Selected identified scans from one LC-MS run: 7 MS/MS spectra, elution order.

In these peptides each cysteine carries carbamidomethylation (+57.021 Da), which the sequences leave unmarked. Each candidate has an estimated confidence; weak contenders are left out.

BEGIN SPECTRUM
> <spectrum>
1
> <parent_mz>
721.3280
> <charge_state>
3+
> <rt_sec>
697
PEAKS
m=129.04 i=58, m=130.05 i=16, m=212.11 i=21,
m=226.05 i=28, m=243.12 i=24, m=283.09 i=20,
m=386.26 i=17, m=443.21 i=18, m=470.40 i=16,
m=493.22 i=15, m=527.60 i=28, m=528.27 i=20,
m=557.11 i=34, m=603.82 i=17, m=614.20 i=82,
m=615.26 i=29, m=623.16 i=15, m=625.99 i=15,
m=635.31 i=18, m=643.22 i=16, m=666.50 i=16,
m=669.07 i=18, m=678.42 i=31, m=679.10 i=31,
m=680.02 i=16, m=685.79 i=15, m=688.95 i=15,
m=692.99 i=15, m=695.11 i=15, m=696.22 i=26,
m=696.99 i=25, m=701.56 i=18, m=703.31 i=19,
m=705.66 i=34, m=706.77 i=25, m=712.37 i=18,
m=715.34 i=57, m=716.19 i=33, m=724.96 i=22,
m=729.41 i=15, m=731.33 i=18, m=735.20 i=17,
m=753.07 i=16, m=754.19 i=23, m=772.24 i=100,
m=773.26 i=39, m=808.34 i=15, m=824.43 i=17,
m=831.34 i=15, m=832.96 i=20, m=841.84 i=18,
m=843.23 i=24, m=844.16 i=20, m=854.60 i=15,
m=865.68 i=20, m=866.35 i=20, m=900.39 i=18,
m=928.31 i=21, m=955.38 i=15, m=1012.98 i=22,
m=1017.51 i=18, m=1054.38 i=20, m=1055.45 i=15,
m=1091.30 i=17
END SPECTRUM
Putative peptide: NQGGGPGGAGPSGGGPGGAGTGGGGPGGR
P(correct): 0.90
Alternative assignments: none close
Monoisotopic mass: 2160.9645 Da | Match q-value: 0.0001 | Organism: Drosophila melanogaster | Order taken from the database: N1-Q2, G3-A9, P11-G15, P16-G17, G20-T21, P26-R29
Fragment ions: 226.05 (b2-NH3), 243.12 (b2), 283.09 (b3-NH3), 386.26 (y4), 443.21 (y5), 493.22 (b6-H2O), 527.60 (y14²⁺), 557.11 (y7), 614.20 (y8), 615.26 (y8 13C), 679.10 (b9-NH3), 680.02 (b9-NH3 13C), 696.22 (b9), 705.66 (y19²⁺), 735.20 (b10-H2O), 753.07 (b10), 754.19 (y10-H2O), 772.24 (y10), 773.26 (y10 13C), 843.23 (y11), 900.39 (y12), 1054.38 (y14), 1055.45 (y14 13C)

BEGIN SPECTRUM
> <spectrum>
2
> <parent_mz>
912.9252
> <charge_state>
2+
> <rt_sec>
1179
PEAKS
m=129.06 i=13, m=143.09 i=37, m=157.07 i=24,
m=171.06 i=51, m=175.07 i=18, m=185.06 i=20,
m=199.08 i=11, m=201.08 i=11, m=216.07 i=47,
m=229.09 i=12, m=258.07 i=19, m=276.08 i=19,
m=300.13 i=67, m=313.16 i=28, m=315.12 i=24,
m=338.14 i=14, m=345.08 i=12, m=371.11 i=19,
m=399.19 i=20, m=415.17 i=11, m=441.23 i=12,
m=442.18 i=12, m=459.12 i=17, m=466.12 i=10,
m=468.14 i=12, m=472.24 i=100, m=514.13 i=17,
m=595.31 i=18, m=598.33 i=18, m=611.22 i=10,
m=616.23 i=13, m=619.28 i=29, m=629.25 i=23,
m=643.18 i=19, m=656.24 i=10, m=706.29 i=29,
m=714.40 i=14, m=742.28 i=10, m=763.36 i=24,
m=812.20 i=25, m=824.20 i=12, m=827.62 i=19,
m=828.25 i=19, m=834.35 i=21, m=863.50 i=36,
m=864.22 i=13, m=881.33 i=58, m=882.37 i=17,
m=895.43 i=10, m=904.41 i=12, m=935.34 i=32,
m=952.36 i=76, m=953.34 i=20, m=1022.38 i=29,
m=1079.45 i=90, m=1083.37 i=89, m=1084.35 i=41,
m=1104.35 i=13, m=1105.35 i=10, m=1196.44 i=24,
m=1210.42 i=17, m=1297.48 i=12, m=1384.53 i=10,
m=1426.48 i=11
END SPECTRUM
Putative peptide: AVEVDDIMAGNDEKYR
P(correct): 0.99
Alternative assignments: none close
Monoisotopic mass: 1823.8360 Da | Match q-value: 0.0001 | Organism: Drosophila melanogaster | Order taken from the database: A1-V2, N11-D12
Fragment ions: 143.09 (a2), 157.07 (y1-H2O), 171.06 (b2), 175.07 (y1), 300.13 (b3), 338.14 (y2), 371.11 (a4), 399.19 (b4), 466.12 (y3), 514.13 (b5), 595.31 (y4), 611.22 (b6-H2O), 629.25 (b6), 656.24 (y11²⁺), 742.28 (b7), 763.36 (y13²⁺), 824.20 (y6), 881.33 (y7), 882.37 (y7 13C), 935.34 (y8-NH3), 952.36 (y8), 953.34 (y8 13C), 1083.37 (y9), 1084.35 (y9 13C), 1196.44 (y10), 1426.48 (y12)

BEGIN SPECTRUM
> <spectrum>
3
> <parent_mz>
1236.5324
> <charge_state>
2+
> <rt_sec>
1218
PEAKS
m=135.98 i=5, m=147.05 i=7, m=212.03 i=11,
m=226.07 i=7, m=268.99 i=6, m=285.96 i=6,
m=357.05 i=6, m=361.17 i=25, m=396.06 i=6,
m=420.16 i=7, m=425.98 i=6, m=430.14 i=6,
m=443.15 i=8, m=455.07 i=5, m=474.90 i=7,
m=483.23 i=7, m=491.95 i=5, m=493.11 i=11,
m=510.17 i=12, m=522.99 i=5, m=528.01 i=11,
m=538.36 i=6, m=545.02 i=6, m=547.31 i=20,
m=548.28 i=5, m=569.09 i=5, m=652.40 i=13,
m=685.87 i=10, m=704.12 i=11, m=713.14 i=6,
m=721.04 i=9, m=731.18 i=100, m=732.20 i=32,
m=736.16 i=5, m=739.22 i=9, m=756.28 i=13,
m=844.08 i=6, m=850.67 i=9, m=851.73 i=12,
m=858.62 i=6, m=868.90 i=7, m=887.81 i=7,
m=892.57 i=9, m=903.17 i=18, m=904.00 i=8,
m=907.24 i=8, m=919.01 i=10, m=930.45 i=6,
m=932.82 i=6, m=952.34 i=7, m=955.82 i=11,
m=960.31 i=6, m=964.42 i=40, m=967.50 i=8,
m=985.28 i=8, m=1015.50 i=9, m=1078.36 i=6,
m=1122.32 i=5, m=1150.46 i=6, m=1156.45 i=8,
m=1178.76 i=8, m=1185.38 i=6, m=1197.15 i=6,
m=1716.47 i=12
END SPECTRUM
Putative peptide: GNASTNPNPDNGQQSSGDPSWWR
P(correct): 0.90
Alternative assignments: none close
Monoisotopic mass: 2471.0486 Da | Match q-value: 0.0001 | Organism: Drosophila melanogaster | Order taken from the database: G1-N6, P7-N8, P9-S16, G17-D18, P19-S20, W22-R23
Fragment ions: 226.07 (b3-NH3), 361.17 (y2), 528.01 (b6-NH3), 545.02 (b6), 547.31 (y3), 548.28 (y3 13C), 713.14 (y5-H2O), 731.18 (y5), 732.20 (y5 13C), 739.22 (b8-NH3), 756.28 (b8), 903.17 (y7), 904.00 (y7 13C), 964.42 (y17²⁺), 1122.32 (b12-NH3), 1716.47 (y15)

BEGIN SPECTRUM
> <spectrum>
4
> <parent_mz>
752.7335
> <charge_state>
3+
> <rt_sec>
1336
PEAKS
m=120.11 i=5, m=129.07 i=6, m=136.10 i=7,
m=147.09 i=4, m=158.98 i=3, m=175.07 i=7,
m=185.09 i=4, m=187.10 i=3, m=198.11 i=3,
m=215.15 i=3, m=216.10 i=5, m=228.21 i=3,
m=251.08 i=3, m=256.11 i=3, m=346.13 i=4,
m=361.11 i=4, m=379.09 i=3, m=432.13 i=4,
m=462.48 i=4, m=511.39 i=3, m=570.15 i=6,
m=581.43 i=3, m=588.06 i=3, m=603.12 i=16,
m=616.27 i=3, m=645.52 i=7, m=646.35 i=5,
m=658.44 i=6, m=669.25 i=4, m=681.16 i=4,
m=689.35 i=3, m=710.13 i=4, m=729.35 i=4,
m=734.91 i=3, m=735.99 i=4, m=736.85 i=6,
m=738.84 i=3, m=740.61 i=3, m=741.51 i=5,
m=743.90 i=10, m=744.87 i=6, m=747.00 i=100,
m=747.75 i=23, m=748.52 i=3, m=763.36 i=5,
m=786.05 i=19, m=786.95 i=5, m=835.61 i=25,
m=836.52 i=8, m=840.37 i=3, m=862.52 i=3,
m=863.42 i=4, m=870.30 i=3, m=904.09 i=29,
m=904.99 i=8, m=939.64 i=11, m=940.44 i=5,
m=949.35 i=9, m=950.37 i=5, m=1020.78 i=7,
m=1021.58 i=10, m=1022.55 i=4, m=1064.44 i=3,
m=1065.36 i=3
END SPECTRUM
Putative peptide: QSYAHVVRPPGDSVFTLVQR
P(correct): 0.99
Alternative assignments: none close
Monoisotopic mass: 2255.1811 Da | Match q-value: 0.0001 | Organism: Drosophila melanogaster | Order taken from the database: Q1-S2, V7-D12, S13-V14, T16-Q19
Fragment ions: 120.11 (immonium F), 136.10 (immonium Y), 175.07 (y1), 198.11 (b2-H2O), 216.10 (b2), 361.11 (b3-H2O), 379.09 (b3), 570.15 (b5-NH3), 603.12 (y16³⁺), 616.27 (y5), 669.25 (b6-NH3), 747.00 (parent-H2O³⁺), 747.75 (b14²⁺), 763.36 (y6), 786.05 (y14²⁺), 835.61 (y15²⁺), 904.09 (y16²⁺), 939.64 (y17²⁺), 949.35 (y8), 950.37 (y8 13C)

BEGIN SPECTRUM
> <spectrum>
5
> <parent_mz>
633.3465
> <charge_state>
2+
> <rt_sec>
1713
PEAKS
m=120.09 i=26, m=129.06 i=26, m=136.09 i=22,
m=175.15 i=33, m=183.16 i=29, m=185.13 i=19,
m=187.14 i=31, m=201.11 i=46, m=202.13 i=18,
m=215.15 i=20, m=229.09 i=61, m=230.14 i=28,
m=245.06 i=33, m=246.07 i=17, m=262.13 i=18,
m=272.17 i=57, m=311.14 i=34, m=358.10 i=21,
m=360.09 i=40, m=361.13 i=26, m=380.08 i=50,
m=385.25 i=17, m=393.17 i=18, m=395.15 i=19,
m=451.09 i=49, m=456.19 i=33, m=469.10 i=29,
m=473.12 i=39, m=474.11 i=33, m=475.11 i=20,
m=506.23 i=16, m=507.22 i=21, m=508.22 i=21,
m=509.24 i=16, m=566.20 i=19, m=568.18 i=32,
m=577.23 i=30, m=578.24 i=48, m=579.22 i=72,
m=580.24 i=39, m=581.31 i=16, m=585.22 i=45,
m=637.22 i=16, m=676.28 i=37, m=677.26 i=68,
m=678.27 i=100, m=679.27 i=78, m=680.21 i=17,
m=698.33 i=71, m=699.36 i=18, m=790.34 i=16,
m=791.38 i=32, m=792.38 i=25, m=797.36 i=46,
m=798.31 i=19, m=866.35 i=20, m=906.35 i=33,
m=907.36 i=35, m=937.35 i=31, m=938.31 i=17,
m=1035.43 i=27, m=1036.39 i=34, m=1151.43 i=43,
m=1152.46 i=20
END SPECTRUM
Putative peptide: [-17.0265]-QAQSAVLEAIPR
P(correct): 0.99
Alternative assignments: none close
Monoisotopic mass: 1264.6776 Da | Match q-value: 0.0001 | Organism: Drosophila melanogaster | Order taken from the database: A2-Q3, S4-A5
Fragment ions: 175.15 (y1), 272.17 (y2), 311.14 (b3), 380.08 (b4-H2O), 385.25 (y3), 451.09 (b5-H2O), 456.19 (y4), 469.10 (b5), 568.18 (b6), 578.24 (y11²⁺), 585.22 (y5), 698.33 (y6), 699.36 (y6 13C), 797.36 (y7), 798.31 (y7 13C)

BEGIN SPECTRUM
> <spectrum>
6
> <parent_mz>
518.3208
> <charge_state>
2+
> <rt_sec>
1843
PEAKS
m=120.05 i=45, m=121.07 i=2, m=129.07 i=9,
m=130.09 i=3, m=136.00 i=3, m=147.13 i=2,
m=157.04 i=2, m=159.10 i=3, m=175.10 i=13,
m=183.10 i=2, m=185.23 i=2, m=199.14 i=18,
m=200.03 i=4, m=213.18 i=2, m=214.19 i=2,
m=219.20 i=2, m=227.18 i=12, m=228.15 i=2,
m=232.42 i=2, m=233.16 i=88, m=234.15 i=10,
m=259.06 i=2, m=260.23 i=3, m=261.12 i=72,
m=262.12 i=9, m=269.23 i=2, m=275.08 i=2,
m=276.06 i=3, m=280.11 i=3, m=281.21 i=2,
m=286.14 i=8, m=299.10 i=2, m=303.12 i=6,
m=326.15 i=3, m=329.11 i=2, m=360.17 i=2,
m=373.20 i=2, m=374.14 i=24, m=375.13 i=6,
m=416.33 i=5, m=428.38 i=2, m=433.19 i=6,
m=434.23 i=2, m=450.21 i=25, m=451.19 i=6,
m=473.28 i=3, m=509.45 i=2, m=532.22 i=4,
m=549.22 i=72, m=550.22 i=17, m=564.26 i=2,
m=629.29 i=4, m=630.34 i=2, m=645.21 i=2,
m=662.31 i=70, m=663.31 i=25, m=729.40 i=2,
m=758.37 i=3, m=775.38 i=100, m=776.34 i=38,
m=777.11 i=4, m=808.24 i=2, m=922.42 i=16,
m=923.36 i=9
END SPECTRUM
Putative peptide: LFLIVFQR
P(correct): 0.99
Alternative assignments: none close
Monoisotopic mass: 1034.6277 Da | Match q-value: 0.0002 | Organism: Drosophila melanogaster | Order taken from the database: none
Fragment ions: 120.05 (immonium F), 157.04 (y1-H2O), 175.10 (y1), 233.16 (a2), 261.12 (b2), 286.14 (y2-NH3), 303.12 (y2), 374.14 (b3), 375.13 (b3 13C), 433.19 (y3-NH3), 434.23 (y3-NH3 13C), 450.21 (y3), 451.19 (y3 13C), 532.22 (y4-NH3), 549.22 (y4), 550.22 (y4 13C), 645.21 (y5-NH3), 662.31 (y5), 663.31 (y5 13C), 758.37 (y6-NH3), 775.38 (y6), 776.34 (y6 13C), 922.42 (y7), 923.36 (y7 13C)

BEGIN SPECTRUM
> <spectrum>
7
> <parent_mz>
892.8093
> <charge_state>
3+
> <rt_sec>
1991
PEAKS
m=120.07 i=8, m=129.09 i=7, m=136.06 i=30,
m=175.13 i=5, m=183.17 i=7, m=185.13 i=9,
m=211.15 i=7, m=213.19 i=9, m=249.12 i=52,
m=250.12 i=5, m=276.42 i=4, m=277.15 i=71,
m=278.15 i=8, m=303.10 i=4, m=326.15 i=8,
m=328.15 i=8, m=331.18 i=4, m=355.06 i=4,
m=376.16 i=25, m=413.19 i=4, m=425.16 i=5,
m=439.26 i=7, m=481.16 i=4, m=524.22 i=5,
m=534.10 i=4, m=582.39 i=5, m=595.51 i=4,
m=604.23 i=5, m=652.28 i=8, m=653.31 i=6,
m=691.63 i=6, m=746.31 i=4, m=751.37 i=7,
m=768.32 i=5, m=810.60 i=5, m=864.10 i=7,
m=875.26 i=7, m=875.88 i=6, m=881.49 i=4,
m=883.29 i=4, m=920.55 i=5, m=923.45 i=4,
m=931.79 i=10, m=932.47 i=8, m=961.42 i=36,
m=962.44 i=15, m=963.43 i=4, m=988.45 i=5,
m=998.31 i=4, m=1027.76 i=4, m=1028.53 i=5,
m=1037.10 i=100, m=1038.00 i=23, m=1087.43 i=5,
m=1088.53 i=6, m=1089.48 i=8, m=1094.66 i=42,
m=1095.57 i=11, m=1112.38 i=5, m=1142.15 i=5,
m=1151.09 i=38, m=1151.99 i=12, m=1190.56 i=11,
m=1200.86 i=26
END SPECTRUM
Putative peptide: YLVLDPLLEEADDTKPIVQVYSR
P(correct): 0.99
Alternative assignments: none close
Monoisotopic mass: 2675.4058 Da | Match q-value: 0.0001 | Organism: Drosophila melanogaster | Order taken from the database: Y1-L2, A11-D13, P16-I17, Y21-S22
Fragment ions: 136.06 (immonium Y), 175.13 (y1), 213.19 (y3²⁺), 249.12 (a2), 277.15 (b2), 376.16 (b3), 425.16 (y3), 481.16 (y8²⁺), 524.22 (y4), 604.23 (b5), 652.28 (y5), 746.31 (y13²⁺), 751.37 (y6), 875.26 (y15²⁺), 931.79 (y16²⁺), 961.42 (y8), 962.44 (y8 13C), 988.45 (y17²⁺), 1037.10 (y18²⁺), 1089.48 (y9), 1094.66 (y19²⁺), 1151.09 (y20²⁺), 1190.56 (y10), 1200.86 (y21²⁺)

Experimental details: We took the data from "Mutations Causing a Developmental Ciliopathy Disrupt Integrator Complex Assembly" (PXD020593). Species listed for the study: Drosophila melanogaster and Homo sapiens. Sample conditions: strain: S2. Protease: trypsin. Mass spectrometer: Orbitrap Fusion. Low-resolution MS/MS; allow 0.5 m/z on fragment masses.